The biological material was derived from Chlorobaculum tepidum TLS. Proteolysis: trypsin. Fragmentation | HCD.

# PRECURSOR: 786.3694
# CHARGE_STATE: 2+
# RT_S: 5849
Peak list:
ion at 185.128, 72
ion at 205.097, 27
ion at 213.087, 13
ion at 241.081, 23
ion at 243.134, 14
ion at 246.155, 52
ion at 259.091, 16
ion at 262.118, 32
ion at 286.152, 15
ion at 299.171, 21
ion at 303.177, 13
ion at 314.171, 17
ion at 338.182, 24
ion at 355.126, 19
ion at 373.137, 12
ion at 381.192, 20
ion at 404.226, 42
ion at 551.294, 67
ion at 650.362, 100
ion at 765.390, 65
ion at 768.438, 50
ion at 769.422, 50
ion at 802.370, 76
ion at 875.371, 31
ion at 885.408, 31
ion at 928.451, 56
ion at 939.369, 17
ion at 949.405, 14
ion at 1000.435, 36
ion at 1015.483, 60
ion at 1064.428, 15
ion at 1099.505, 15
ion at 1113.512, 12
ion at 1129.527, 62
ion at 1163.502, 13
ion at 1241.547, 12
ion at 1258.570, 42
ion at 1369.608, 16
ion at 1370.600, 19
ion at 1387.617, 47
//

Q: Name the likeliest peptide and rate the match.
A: AIEENSYDVFTQR
Reliability: confident, 99%

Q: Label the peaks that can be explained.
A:
303.177  y2+
404.226  y3+
551.294  y4+
650.362  y5+
765.390  y6+
928.451  y7+
1015.483  y8+
1129.527  y9+
1258.570  y10+
1387.617  y11+
185.128  b2+
314.171  b3+
286.152  y2-NH3+
1241.547  y10-NH3+
1369.608  y11-H2O+
241.081  internal EE-H2O
243.134  internal IE
259.091  internal EE
355.126  internal EEN-H2O
373.137  internal EEN
1370.600  y11-H2O+ isotope

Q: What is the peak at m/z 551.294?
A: The ion at m/z 551.294 is y4+, corresponding to the last 4 residues (FTQR), charge 1+.

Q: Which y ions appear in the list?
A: y2, y3, y4, y5, y6, y7, y8, y9, y10 and y11.

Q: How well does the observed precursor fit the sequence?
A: The computed m/z is 786.3705; the error is therefore -1.3 ppm.